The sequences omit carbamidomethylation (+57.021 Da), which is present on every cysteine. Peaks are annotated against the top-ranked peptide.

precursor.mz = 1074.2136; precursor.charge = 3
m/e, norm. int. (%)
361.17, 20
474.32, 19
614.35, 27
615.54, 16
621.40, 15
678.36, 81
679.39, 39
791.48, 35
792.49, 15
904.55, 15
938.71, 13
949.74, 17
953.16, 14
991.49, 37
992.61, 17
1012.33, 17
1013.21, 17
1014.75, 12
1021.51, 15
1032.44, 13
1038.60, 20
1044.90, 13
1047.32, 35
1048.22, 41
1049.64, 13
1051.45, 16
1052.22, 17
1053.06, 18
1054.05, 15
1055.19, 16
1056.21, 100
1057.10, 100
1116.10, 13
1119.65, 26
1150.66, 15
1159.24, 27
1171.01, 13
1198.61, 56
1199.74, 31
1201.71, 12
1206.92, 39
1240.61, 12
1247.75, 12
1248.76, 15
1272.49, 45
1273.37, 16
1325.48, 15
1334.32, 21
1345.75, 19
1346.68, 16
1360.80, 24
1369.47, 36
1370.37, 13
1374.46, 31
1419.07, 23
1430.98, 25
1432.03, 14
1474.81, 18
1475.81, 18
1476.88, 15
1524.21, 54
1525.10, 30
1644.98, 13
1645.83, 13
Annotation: 678.36 y5; 1198.61 b12; 1524.21 b28(2+); 1272.49 b24(2+); 1206.92 b23-H2O(2+); 679.39 y5 isotope; 991.49 y8; 1369.47 y24(2+); 791.48 y6; 1199.74 b12 isotope; 1374.46 b26(2+); 1159.24 b22(2+); 1119.65 y9; 1430.98 b27(2+); 1360.80 y11; 1419.07 y25(2+); 361.17 y2; 1345.75 b13; 474.32 y3; 1474.81 b14; 1475.81 y12; 992.61 y8 isotope; 1012.33 y17(2+); 1051.45 b20(2+); 1346.68 b13 isotope; 792.49 y6 isotope; 621.40 y4; 904.55 y7; 1476.88 y12 isotope; 938.71 y16(2+); 1240.61 y21(2+); 1247.75 y10
Rank 1: ITAVVADAEDNVFEGLTDLQQSLLGM(ox)LWR (confidence 0.99)
Mods: oxidation on M26
Chemical formula: C142H226N36O47S
Monoisotopic mass: 3219.6122 Da
Matched intensity: 54%
Protein match: Uncharacterized protein (CHLRE_12g510550v5, A0A2K3D2L5)
Location: 432-460
Protein's organism: Chlamydomonas reinhardtii
Residues whose order the peaks leave open: I1-V4, A6-A8, E9-V12, G15-T17

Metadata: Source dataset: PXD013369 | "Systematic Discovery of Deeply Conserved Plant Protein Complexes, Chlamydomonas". Sample organism: Chlamydomonas reinhardtii. For digestion, trypsin was used. Low-resolution MS/MS; allow 0.5 m/z on fragment masses.